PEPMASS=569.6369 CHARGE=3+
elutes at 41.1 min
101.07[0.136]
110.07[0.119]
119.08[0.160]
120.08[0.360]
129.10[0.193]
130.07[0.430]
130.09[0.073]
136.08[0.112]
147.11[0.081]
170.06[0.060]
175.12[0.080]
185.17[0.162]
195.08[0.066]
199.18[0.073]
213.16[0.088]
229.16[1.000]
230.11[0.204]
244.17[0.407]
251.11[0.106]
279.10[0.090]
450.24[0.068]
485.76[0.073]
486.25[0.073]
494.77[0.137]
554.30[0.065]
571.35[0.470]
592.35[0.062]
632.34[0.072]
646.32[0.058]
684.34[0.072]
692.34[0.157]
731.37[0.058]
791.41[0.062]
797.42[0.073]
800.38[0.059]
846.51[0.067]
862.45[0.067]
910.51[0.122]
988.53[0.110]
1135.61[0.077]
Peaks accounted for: 229.16 = y2+ +PL; 213.16 = b2+ +VL; 592.35 = b5+ +EHL; 988.53 = b9+; 494.77 = b9++; 1135.61 = b10+ +F; 632.34 = b11++ +Q; 554.30 = y5-H2O+; 450.24 = b8-H2O++; 485.76 = b9-H2O++; 731.37 = b13-NH3++; 185.17 = a2+; 101.07 = Q immonium; 110.07 = H immonium; 120.08 = F immonium
Best candidate: VLEHLHSTAFQNTPL
ID confidence: 85%
Other contenders: none of these, 15%
Calculated mass: 1705.8788 Da; Error: +5.9 ppm; Explained intensity: 43%; Backbone bonds with an ion: 6 of 14; Protein match: Cytochrome b-c1 complex subunit 1, mitochondrial (COR1, P07256); Species: Saccharomyces cerevisiae; Termini: one end was not made by the enzyme; Order not shown by the fragments: V1-L2, E3-L5, H6-A9, N12-T13, P14-L15

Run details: The sample analysed here came from Saccharomyces cerevisiae. Conditions of this sample: material: mitochondria; genotype: fmp40 deletion; method: Orbitrap Exploris 480, DDA positive mode. Digestion enzyme: trypsin. The method of fragmentation was HCD.